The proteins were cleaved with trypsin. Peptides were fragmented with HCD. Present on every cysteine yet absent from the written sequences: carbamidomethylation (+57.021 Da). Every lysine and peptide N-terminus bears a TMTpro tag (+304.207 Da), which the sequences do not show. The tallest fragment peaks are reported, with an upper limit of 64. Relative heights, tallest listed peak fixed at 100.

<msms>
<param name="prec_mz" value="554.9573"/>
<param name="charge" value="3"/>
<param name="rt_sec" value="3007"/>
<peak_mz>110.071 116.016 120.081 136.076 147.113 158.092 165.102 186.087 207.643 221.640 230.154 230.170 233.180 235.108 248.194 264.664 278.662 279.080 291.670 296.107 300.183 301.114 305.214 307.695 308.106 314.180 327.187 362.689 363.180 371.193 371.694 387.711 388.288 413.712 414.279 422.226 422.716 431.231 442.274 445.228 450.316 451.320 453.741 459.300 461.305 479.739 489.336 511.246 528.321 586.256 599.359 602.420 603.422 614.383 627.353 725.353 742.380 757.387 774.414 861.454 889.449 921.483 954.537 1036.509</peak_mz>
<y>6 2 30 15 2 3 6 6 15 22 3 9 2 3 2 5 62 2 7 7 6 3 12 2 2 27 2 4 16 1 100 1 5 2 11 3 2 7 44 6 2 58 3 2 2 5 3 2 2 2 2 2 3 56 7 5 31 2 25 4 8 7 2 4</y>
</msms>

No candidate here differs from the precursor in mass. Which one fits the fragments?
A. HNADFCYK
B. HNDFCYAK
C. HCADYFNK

A, sequence HNADFCYK. For the b and y ions, the match counts are 16 for A, 4 for B and 3 for C.

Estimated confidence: 99%
Peak annotations: 110.07 (imm. H), 120.08 (imm. F), 136.08 (imm. Y), 158.09 (internal-NA-CO), 186.09 (internal-NA), 221.64 (b1²⁺), 278.66 (b2²⁺), 301.11 (internal-NAD), 305.21 (intact tag), 307.70 (y2²⁺), 308.11 (internal-FC), 314.18 (b3²⁺), 362.69 (b4-H2O²⁺), 363.18 (b4-NH3²⁺), 371.69 (b4²⁺), 387.71 (y3²⁺), 414.28 (a1), 442.27 (b1), 445.23 (b5²⁺), 451.32 (y1), 528.32 (a2), 599.36 (a3), 614.38 (y2), 627.35 (b3), 725.35 (b4-NH3), 742.38 (b4), 757.39 (y3-NH3), 774.41 (y3), 861.45 (a5), 889.45 (b5), 921.48 (y4), 1036.51 (y5)